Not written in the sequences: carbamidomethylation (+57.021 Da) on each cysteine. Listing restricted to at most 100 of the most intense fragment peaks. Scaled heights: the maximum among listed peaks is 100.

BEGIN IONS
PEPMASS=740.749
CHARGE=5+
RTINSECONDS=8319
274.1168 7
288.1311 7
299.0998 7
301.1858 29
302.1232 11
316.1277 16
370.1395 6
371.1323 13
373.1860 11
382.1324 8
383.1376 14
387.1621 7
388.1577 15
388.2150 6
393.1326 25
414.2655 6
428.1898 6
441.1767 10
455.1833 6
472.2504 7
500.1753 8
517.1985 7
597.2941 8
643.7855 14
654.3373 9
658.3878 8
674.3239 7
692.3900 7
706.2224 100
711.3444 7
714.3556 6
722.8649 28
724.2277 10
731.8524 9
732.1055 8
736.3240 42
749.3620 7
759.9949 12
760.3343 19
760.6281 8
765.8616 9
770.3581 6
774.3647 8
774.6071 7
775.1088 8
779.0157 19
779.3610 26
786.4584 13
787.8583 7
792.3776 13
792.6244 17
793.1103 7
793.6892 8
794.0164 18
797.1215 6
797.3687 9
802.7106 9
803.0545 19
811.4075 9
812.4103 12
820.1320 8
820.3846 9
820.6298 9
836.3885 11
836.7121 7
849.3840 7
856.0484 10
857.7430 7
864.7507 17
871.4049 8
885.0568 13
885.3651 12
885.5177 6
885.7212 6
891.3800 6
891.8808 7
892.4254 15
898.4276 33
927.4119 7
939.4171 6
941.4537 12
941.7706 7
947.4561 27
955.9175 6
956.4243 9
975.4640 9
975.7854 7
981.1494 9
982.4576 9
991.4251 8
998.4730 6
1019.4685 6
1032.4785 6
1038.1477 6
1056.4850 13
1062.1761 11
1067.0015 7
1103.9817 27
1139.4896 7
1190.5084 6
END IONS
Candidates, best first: {"SNWEAGNTFTCSVLHEGLHN[Deamidated]HHTEKSLSHSPGK": "tentative", "SNWEAGNTFTCSVLHEGLHNHHTEKSLSHSPGK selected as M+1": "doubtful"}
Either deamidation, or the instrument picked a heavier isotope.
Precursor neutral mass: 3698.709 Da
Fragment assignments (best match): 301.1858 [y_3], 371.1323 [b_3-NH3], 387.1621 [internal-WEA], 388.1577 [b_3], 388.2150 [y_4], 500.1753 [b_4-NH3], 517.1985 [b_4], 654.3373 [y_12^2+], 714.3556 [y_13-NH3^2+], 722.8649 [y_13^2+], 749.3620 [y_20^3+], 811.4075 [y_22^3+], 812.4103 [y_8], 864.7507 [y_23^3+], 898.4276 [y_24^3+], 947.4561 [y_25^3+], 981.1494 [y_26^3+], 998.4730 [y_18^2+], 1038.1477 [y_28^3+], 1067.0015 [y_19^2+]

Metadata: Organisms in this study: Homo sapiens and Mus musculus. Proteins were digested with trypsin. Instrument of acquisition: Q Exactive.